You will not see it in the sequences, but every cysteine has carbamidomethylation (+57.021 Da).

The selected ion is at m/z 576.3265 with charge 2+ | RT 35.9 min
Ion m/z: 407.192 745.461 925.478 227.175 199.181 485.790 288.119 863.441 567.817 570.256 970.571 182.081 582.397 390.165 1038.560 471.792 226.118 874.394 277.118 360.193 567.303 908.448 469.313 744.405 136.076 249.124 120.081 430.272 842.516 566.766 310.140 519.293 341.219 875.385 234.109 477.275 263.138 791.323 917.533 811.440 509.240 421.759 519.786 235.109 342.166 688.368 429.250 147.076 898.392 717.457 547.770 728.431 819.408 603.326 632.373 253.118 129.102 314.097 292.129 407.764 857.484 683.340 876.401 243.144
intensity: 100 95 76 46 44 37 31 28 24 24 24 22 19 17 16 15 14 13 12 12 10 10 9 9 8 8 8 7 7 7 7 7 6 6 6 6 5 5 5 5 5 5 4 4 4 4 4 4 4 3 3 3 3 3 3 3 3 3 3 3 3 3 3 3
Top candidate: ILNKLYPQY - 99%
Molecular formula: C56H86N12O14
Calculated monoisotopic mass: 1150.6386 Da
Error: -0.2 ppm
Matched intensity: 72%
Backbone bonds with an ion: 8 of 8
Neutral mass: 1150.638 Da
Residues the ladder does not order: none
Assignments:
136.076,Imm-Y
182.081,y1
199.181,a2
226.118,internal PQ
227.175,b2
243.144,internal NK
292.129,y2-H2O
310.140,y2
341.219,b3
390.165,y3-NH3
407.192,y3
421.759,b7²⁺
469.313,b4
477.275,b8-NH3²⁺
485.790,b8²⁺
519.293,internal NKLY
519.786,y8²⁺
567.817,precursor-NH3²⁺
570.256,y4
582.397,b5
683.340,y5
728.431,b6-NH3
745.461,b6
811.440,y6
842.516,b7
908.448,y7-NH3
925.478,y7
970.571,b8
1038.560,y8

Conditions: The sample: run type: standard. Frag. method: HCD. Source: synthetic peptides.